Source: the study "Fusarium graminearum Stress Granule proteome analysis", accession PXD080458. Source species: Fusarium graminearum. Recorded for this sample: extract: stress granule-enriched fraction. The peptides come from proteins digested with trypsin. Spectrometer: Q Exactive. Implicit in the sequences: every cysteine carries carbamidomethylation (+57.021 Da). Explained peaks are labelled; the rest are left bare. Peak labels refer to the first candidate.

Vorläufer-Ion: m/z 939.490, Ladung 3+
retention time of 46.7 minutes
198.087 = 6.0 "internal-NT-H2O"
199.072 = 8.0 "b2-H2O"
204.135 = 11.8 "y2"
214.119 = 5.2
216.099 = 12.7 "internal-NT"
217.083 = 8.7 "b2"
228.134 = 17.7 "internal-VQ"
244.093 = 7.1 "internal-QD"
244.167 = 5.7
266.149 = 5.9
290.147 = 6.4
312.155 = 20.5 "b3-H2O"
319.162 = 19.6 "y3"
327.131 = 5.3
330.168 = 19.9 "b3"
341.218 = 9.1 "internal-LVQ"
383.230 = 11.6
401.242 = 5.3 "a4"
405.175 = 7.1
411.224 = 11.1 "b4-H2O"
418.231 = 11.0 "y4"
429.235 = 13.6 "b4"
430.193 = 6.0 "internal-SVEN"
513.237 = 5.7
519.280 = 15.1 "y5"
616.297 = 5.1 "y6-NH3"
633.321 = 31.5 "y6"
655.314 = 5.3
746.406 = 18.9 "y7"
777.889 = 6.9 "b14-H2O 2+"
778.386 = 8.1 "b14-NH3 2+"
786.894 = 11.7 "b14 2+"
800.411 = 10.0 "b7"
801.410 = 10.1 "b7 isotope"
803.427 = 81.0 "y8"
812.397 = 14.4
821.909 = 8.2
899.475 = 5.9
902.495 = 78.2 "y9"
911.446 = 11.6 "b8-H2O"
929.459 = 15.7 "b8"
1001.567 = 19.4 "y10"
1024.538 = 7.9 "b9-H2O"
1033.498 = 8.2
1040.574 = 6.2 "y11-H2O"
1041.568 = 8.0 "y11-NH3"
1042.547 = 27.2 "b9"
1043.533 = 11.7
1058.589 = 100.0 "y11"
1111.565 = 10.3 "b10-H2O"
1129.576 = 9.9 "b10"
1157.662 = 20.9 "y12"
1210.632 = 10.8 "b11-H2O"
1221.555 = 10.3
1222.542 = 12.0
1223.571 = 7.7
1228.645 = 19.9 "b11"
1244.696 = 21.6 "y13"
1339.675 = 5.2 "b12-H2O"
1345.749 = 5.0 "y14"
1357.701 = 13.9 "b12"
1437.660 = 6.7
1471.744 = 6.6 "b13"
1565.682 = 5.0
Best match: ESLVQDKELSVENTSVGVVGINTVDGK [secure]
Molecular formula: C119H202N32O46
Theoretical neutral mass: 2815.4451 Da
Bond coverage: 22 of 26
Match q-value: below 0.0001
Neutral mass: 2815.448 Da
Order not fixed by the main ion series: E1-S2, Q5-K7, G26-K27